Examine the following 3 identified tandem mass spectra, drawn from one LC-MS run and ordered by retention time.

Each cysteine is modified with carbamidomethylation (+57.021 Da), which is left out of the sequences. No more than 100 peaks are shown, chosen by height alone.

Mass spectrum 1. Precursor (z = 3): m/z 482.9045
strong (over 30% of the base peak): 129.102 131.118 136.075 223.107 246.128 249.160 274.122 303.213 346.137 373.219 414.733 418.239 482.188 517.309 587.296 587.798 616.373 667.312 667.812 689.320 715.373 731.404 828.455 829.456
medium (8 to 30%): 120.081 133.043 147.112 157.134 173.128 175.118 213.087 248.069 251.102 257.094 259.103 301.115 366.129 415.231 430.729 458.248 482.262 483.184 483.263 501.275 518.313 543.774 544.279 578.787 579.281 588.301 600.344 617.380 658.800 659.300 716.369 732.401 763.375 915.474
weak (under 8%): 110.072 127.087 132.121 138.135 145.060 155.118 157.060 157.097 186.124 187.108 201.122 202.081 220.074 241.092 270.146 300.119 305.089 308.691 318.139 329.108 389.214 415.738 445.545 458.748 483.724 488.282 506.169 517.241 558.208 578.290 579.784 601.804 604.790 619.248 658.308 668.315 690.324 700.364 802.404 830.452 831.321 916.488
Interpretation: LCSGNSPDVVDRK [99%]
Theoretical neutral mass: 1445.6933 Da
Matched intensity: 52%
Observed mass: 1445.692 Da
Specificity: one end was not made by the enzyme
Residues whose order the peaks leave open: G4-N5
Annotated peaks: 147.112 y1, 303.213 y2, 418.239 y3, 517.309 y4, 616.373 y5, 308.691 y5^2, 731.404 y6, 828.455 y7, 414.733 y7^2, 915.474 y8, 458.248 y8^2, 543.774 y10^2, 587.296 y11^2, 667.312 y12^2, 274.122 b2, 619.248 b6, 831.321 b8, 129.102 y1-18, 578.290 y11-18^2, 578.787 y11-17^2, 658.308 y12-18^2, 658.800 y12-17^2, 246.128 a2, 241.092 int(SGN-18), 259.103 int(SGN), 300.119 int(SPD), 305.089 int(CSG), 346.137 int(SGNS), 133.043 Imm-C(cam), 415.231 y7^2 M+1, 458.748 y8^2 M+1, 518.313 y4 M+1, 544.279 y10^2 M+1, 587.798 y11^2 M+1, 588.301 y11^2 M+2, 617.380 y5 M+1, 659.300 y12-17^2 M+1, 667.812 y12^2 M+1, 668.315 y12^2 M+2, 732.401 y6 M+1, 829.456 y7 M+1

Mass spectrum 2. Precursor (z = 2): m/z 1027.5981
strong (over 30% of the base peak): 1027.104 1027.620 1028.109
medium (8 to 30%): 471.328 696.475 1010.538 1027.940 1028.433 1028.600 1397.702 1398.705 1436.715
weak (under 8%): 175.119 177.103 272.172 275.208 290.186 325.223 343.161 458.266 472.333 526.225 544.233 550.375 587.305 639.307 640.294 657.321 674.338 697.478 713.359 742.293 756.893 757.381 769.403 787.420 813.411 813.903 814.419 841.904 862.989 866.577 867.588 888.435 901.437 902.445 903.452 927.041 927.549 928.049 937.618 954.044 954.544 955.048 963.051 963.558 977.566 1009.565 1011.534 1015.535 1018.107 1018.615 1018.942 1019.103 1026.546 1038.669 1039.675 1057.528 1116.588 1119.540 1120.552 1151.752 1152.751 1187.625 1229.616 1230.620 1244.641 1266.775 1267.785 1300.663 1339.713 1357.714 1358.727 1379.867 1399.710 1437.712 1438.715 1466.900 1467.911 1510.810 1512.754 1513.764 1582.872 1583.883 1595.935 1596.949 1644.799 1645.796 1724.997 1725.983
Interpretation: VTKEESIDLTAGIPKPVKK via the M+1 peak [99%]
Theoretical neutral mass: 2052.1831 Da
Matched intensity: 44%
Observed mass: 2053.182 Da (M+1 peak)
Residues whose order the peaks leave open: P14-K15, P16-V17
Annotated peaks: 275.208 y2, 471.328 y4, 696.475 y6, 866.577 y8, 937.618 y9, 1038.669 y10, 1151.752 y11, 1266.775 y12, 1379.867 y13, 1466.900 y14, 1595.935 y15, 1724.997 y16, 862.989 y16^2, 927.041 y17^2, 977.566 y18^2, 458.266 b4, 587.305 b5, 674.338 b6, 787.420 b7, 902.445 b8, 1015.535 b9, 1116.588 b10, 1187.625 b11, 1244.641 b12, 1357.714 b13, 1582.872 b15, 954.044 b18^2, 657.321 b6-17, 769.403 b7-18, 1339.713 b13-18, 1018.107 parent-18^2, 1027.104 parent^2, 325.223 int(KPV), 550.375 int(PKPVK), 472.333 y4 M+1, 697.478 y6 M+1, 867.588 y8 M+1, 903.452 b8 M+1, 927.549 y17^2 M+1, 928.049 y17^2 M+2, 954.544 b18^2 M+1, 955.048 b18^2 M+2, 1018.615 parent-18^2 M+1, 1039.675 y10 M+1, 1152.751 y11 M+1, 1267.785 y12 M+1, 1358.727 b13 M+1, 1467.911 y14 M+1, 1583.883 b15 M+1, 1596.949 y15 M+1

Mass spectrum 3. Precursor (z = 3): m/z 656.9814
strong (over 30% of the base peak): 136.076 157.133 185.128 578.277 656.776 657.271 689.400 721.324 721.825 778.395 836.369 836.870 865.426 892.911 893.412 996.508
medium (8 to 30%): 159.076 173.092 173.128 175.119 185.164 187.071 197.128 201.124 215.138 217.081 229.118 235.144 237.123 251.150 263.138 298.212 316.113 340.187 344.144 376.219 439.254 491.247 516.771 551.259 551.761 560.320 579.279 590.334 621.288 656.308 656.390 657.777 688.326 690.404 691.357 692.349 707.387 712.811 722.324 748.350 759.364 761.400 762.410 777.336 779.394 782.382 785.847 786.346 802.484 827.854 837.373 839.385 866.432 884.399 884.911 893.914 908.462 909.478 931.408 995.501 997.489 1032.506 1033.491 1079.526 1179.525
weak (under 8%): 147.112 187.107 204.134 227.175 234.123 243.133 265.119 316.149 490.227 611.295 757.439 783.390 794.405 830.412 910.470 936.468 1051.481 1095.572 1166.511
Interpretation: ALLTEPQDGNNSFNSLAR with a sodium ion in place of a proton (+21.982 Da) (unlocalised) [90%]
Observed mass: 1967.922 Da
Annotated peaks: 175.119 y1, 560.320 y5, 707.387 y6, 908.462 y8, 1079.526 y10, 721.324 y13^2, 785.847 y14^2, 836.369 y15^2, 892.911 y16^2, 185.128 b2, 298.212 b3, 712.811 y13-17^2, 777.336 y14-17^2, 827.854 y15-17^2, 884.399 y16-17^2, 157.133 a2, 721.825 y13^2 M+1, 722.324 y13^2 M+2, 786.346 y14^2 M+1, 836.870 y15^2 M+1, 837.373 y15^2 M+2, 893.412 y16^2 M+1, 893.914 y16^2 M+2

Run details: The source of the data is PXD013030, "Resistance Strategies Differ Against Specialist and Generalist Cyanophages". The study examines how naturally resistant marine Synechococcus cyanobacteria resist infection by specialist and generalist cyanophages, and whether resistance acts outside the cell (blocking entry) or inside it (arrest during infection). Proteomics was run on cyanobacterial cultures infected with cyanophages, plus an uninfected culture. The sample: organism: Synechococcus; treatment: cyanophage infection. Digestion enzyme: trypsin. Spectra from Q Exactive, fragmentation method HCD.